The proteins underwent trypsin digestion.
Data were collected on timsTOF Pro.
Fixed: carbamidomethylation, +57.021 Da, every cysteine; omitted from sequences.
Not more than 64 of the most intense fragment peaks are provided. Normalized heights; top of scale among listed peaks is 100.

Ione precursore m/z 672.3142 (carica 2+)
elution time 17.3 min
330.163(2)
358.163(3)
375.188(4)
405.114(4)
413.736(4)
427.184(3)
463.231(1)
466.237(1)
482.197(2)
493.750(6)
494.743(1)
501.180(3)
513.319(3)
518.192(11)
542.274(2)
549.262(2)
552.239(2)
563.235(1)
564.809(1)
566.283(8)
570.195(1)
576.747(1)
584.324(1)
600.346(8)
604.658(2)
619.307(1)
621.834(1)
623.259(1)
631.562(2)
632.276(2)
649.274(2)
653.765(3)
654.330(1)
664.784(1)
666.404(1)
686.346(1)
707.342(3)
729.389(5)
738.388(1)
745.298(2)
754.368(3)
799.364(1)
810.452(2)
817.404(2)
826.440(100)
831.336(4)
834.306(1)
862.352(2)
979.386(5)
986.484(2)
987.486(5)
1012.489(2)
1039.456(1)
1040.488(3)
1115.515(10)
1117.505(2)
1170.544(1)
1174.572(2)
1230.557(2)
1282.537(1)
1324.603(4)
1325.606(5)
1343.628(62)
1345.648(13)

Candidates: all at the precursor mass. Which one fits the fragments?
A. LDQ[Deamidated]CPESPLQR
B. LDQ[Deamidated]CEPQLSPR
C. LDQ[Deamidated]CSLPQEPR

Candidate A, LDQ[Deamidated]CPESPLQR. Matching the b and y ions to the spectrum gives 9 for A, 7 for B and 6 for C.

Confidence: 0.99
Fragment matches: a3 = 330.163; b3 = 358.163; y4 = 513.319; b4 = 518.192; y9-H2O(2+) = 549.262; y5 = 600.346; y6 = 729.389; y7 = 826.440; y8 = 986.484; y9 = 1115.515; y10 = 1230.557; p = 1343.628